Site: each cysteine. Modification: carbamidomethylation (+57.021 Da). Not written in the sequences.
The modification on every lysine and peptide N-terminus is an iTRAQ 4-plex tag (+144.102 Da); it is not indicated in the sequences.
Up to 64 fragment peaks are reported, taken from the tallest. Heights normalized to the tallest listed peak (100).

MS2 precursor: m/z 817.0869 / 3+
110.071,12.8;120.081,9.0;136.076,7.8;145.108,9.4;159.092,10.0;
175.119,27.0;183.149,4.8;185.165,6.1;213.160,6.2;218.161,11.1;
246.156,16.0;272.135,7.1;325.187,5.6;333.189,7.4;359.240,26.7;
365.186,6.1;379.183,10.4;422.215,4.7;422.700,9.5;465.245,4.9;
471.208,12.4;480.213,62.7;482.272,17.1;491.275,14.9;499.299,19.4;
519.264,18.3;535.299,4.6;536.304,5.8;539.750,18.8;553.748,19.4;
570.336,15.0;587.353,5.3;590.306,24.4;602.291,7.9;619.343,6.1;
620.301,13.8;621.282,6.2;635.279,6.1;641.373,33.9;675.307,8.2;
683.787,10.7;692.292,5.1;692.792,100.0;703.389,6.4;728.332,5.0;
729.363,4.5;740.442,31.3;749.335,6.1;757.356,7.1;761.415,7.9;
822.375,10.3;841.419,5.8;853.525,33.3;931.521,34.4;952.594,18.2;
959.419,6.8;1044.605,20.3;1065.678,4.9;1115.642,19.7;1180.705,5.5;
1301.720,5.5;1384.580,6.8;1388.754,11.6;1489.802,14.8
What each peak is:
- 692.79: b11++
- 480.21: b8++
- 641.37: y6
- 853.53: y8
- 740.44: y7
- 175.12: y1
- 499.30: y4
- 553.75: b9++
- 952.59: y9
- 482.27: y4-NH3
- 246.16: b1
- 570.34: y5
- 620.30: b5
- 110.07: immonium H
- 471.21: b8-H2O++
- 218.16: a1
- 683.79: b11-H2O++
- 379.18: b6++
- 422.70: b7++
- 145.11: intact tag
- 120.08: immonium F
- 602.29: b5-H2O
- 136.08: immonium Y
- 757.36: b6
- 272.14: y2-NH3
- 1384.58: b11
- 959.42: b8
- 213.16: int(IV)
- 635.28: b10++
- 185.17: int(IV-CO)
- 749.34: b12++
- 325.19: int(PLN)
- 1180.71: y11
- 1065.68: y10
- 729.36: a6
Possible identities: {"TGSETHSDFYDIVLVAAPLNR": "very strong"}
Modified residues: only the fixed ones | Bond coverage: 15 of 20 | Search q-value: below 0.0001 | Source protein: Prenylcysteine oxidase 1 (Pcyox1, Q9CQF9) | Organism: Mus musculus | Order not fixed by the main ion series: G2-T5, P18-N20

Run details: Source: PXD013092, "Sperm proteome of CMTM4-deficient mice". Sampled organism(s): Mus musculus. Recorded for this sample: material: sperm; itraq mix: Cmtm4 knockout and wild type. Digested with trypsin. Instrument = Q Exactive.